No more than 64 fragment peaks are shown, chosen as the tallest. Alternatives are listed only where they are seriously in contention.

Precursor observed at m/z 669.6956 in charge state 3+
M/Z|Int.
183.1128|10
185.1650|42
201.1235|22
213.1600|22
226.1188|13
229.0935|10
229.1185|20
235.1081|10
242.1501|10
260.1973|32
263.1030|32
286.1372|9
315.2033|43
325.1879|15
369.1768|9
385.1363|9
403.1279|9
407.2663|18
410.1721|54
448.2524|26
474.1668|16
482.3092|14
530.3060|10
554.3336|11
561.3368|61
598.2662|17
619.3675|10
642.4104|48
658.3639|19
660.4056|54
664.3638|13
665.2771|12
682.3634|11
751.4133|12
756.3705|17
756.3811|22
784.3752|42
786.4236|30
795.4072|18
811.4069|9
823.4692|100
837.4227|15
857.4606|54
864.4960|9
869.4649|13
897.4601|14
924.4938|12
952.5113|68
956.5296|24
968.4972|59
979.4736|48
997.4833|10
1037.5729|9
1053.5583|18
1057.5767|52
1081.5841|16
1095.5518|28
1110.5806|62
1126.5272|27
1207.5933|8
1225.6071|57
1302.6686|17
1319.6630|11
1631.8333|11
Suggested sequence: NNPQVVNAITVAQQQVQR, highly likely
Calculated mass: 2006.0657 Da; Precursor error: -0.4 ppm; Share of listed intensity explained: 13%; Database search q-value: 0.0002; Protein: SWI/SNF chromatin-remodeling complex subunit SNF5 (SNF5, P18480); Location: 151-168; Protein's organism: Saccharomyces cerevisiae; Order not fixed by the main ion series: P3-A8, Q15-R18
Assignments: 857.4606: y7, 1057.5767: y9, 786.4236: y6, 956.5296: y8, 658.3639: y5, 837.4227: b8, 229.0935: b2, 530.3060: y4

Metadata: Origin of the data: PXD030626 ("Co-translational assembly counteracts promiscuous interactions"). The sample originates from Saccharomyces cerevisiae. The sample: material: affinity pull-down eluate. enzyme=trypsin. Which instrument? Orbitrap Fusion Lumos. Fragment m/z values are singly charged equivalents where a charge could be assigned, and as recorded otherwise.